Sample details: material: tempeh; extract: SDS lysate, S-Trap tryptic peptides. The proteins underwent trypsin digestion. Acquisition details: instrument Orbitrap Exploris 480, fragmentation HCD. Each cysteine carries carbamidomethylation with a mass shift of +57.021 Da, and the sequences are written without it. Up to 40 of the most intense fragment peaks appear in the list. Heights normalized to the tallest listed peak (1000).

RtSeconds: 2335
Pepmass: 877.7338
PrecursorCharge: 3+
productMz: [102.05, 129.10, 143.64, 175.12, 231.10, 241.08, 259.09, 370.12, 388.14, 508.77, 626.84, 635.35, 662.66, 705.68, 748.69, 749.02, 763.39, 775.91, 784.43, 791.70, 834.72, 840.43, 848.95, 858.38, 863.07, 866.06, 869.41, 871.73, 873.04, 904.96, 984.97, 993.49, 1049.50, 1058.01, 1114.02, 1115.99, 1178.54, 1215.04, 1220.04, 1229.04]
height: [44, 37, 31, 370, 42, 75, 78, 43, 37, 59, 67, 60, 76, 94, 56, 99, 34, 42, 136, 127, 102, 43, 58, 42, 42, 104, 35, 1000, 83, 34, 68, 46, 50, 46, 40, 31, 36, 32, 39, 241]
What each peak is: 102.05 a1, 175.12 y1, 231.10 a2, 241.08 b2-H2O, 259.09 b2, 370.12 b3-H2O, 388.14 b3, 508.77 y8++, 626.84 y10-NH3++, 635.35 y10++, 748.69 y18+++, 749.02 y18+++ isotope, 763.39 y6, 775.91 y13-NH3++, 784.43 y13++, 791.70 y19+++, 834.72 y20+++, 840.43 y14-NH3++, 848.95 y14++, 871.73 precursor-H2O+++, 904.96 y15-NH3++, 984.97 y16-NH3++, 993.49 y16++, 1049.50 y17-NH3++, 1058.01 y17++, 1114.02 y18-NH3++, 1115.99 b18++, 1178.54 y19-NH3++, 1220.04 b20-H2O++, 1229.04 b20++
Rank 1: EEEEECEEGQIPRPRPQHPER
Probability: 99%
Mods: only the fixed ones
Formula: C107H167N35O41S
Error: +0.6 ppm
Neutral mass: 2630.180 Da
Peptide ends: one end was not made by the enzyme
Order not shown by the fragments: C6-E7, G9-I11, P12-R13, P14-R15, P16-H18, P19-E20